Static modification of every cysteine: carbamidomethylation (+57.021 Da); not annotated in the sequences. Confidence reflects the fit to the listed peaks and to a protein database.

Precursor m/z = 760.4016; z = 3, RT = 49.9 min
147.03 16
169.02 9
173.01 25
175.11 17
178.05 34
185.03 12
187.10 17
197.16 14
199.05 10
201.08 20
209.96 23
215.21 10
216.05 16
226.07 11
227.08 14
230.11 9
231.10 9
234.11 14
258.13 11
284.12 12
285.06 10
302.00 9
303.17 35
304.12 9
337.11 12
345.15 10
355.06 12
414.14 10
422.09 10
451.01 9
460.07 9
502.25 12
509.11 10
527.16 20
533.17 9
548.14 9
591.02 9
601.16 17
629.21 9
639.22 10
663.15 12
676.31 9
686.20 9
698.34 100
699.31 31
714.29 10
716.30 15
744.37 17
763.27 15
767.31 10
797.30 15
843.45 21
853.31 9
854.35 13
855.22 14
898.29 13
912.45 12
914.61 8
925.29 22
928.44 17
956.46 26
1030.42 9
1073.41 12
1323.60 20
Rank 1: GVHPGPQAVLPEGQDVPVAGAGAR
Certainty: 0.99
Calculated monoisotopic mass: 2278.1818 Da
Precursor error: +0.5 ppm
Bond coverage: 11 of 23
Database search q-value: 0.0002
Order not fixed by the main ion series: G1-Q7, P11-Q14, A19-A21, G22-A23
Peaks accounted for: y1 175.11, y3 303.17, b7(2+) 337.11, y5-17 414.14, b9(2+) 422.09, y6 502.25, b11(2+) or b6-18 527.16, y7 601.16, y8 698.34, y8 M+1 699.31, a8 716.30, b8 744.37, y9 797.30, b9 843.45, y10 912.45, a10 928.44, b10 956.46, y14 1323.60

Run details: The proteins had been digested by trypsin. How were the ions fragmented? By HCD. The fragment scans are low resolution (about ±0.5 m/z).